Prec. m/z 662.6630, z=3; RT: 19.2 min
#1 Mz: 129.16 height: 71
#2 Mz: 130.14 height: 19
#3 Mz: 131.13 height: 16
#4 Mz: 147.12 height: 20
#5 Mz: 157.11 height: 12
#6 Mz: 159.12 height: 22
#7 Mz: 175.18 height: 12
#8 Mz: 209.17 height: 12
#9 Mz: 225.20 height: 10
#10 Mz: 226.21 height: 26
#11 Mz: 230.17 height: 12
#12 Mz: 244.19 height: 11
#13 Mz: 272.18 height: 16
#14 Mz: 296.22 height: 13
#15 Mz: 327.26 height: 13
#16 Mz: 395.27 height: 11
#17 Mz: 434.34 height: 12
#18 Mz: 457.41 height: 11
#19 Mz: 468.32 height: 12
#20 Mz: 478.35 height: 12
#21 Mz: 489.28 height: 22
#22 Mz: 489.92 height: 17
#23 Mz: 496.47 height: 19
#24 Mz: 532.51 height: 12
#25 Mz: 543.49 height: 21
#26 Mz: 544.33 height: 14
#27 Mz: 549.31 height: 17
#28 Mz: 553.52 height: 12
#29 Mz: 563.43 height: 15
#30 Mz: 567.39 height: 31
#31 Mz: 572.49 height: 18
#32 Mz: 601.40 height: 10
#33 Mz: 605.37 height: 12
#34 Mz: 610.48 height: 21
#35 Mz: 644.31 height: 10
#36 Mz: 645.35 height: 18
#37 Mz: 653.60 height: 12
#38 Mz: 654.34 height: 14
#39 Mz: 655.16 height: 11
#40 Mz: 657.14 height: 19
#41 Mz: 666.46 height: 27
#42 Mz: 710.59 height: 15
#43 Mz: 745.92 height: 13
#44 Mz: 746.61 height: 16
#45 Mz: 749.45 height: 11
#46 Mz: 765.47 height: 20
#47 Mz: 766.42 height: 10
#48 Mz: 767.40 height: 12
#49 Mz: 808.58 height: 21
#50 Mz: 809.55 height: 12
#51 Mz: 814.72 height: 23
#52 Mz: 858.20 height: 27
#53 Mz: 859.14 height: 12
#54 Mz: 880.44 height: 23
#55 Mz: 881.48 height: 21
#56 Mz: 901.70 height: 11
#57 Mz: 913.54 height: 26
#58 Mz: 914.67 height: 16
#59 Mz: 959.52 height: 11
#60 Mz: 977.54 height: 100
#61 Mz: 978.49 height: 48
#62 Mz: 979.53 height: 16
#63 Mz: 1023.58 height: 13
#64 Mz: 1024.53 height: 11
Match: SALSHAVTNKPDSDESSLK (high, 99%)
Modified residues: none | Share of listed intensity explained: 51% | Bonds covered: 14 of 18 | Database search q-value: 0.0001 | From protein: Poly [ADP-ribose] polymerase (A0A913YTP7) | Protein's organism: Exaiptasia diaphana
Peak labels:
#1 Mz: 129.16 height: 71 id: y1-H2O
#2 Mz: 130.14 height: 19 id: unassigned
#3 Mz: 131.13 height: 16 id: unassigned
#4 Mz: 147.12 height: 20 id: y1
#5 Mz: 157.11 height: 12 id: unassigned
#6 Mz: 159.12 height: 22 id: b2
#7 Mz: 175.18 height: 12 id: unassigned
#8 Mz: 209.17 height: 12 id: unassigned
#9 Mz: 225.20 height: 10 id: unassigned
#10 Mz: 226.21 height: 26 id: unassigned
#11 Mz: 230.17 height: 12 id: unassigned
#12 Mz: 244.19 height: 11 id: unassigned
#13 Mz: 272.18 height: 16 id: b3
#14 Mz: 296.22 height: 13 id: unassigned
#15 Mz: 327.26 height: 13 id: unassigned
#16 Mz: 395.27 height: 11 id: unassigned
#17 Mz: 434.34 height: 12 id: y4
#18 Mz: 457.41 height: 11 id: unassigned
#19 Mz: 468.32 height: 12 id: unassigned
#20 Mz: 478.35 height: 12 id: b5-H2O
#21 Mz: 489.28 height: 22 id: y9²⁺
#22 Mz: 489.92 height: 17 id: unassigned
#23 Mz: 496.47 height: 19 id: b10-H2O²⁺ or b5
#24 Mz: 532.51 height: 12 id: unassigned
#25 Mz: 543.49 height: 21 id: unassigned
#26 Mz: 544.33 height: 14 id: unassigned
#27 Mz: 549.31 height: 17 id: unassigned
#28 Mz: 553.52 height: 12 id: y10²⁺
#29 Mz: 563.43 height: 15 id: y5
#30 Mz: 567.39 height: 31 id: b6
#31 Mz: 572.49 height: 18 id: unassigned
#32 Mz: 601.40 height: 10 id: unassigned
#33 Mz: 605.37 height: 12 id: unassigned
#34 Mz: 610.48 height: 21 id: y11²⁺
#35 Mz: 644.31 height: 10 id: unassigned
#36 Mz: 645.35 height: 18 id: unassigned
#37 Mz: 653.60 height: 12 id: unassigned
#38 Mz: 654.34 height: 14 id: unassigned
#39 Mz: 655.16 height: 11 id: unassigned
#40 Mz: 657.14 height: 19 id: unassigned
#41 Mz: 666.46 height: 27 id: b7
#42 Mz: 710.59 height: 15 id: y13²⁺
#43 Mz: 745.92 height: 13 id: y14²⁺
#44 Mz: 746.61 height: 16 id: unassigned
#45 Mz: 749.45 height: 11 id: b8-H2O
#46 Mz: 765.47 height: 20 id: y7
#47 Mz: 766.42 height: 10 id: y7 iso1
#48 Mz: 767.40 height: 12 id: b8
#49 Mz: 808.58 height: 21 id: unassigned
#50 Mz: 809.55 height: 12 id: unassigned
#51 Mz: 814.72 height: 23 id: y15²⁺
#52 Mz: 858.20 height: 27 id: y16²⁺
#53 Mz: 859.14 height: 12 id: unassigned
#54 Mz: 880.44 height: 23 id: y8
#55 Mz: 881.48 height: 21 id: unassigned
#56 Mz: 901.70 height: 11 id: unassigned
#57 Mz: 913.54 height: 26 id: unassigned
#58 Mz: 914.67 height: 16 id: unassigned
#59 Mz: 959.52 height: 11 id: unassigned
#60 Mz: 977.54 height: 100 id: y9
#61 Mz: 978.49 height: 48 id: y9 iso1
#62 Mz: 979.53 height: 16 id: unassigned
#63 Mz: 1023.58 height: 13 id: unassigned
#64 Mz: 1024.53 height: 11 id: unassigned

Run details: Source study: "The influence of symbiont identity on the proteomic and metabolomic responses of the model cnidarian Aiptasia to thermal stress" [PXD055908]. The sample analysed here came from Exaiptasia diaphana. Conditions of this sample: material: host tissue fraction (symbionts removed). For digestion, trypsin was used. Data were collected with HCD fragmentation on Orbitrap Fusion Lumos. Low-resolution MS/MS; allow 0.5 m/z on fragment masses.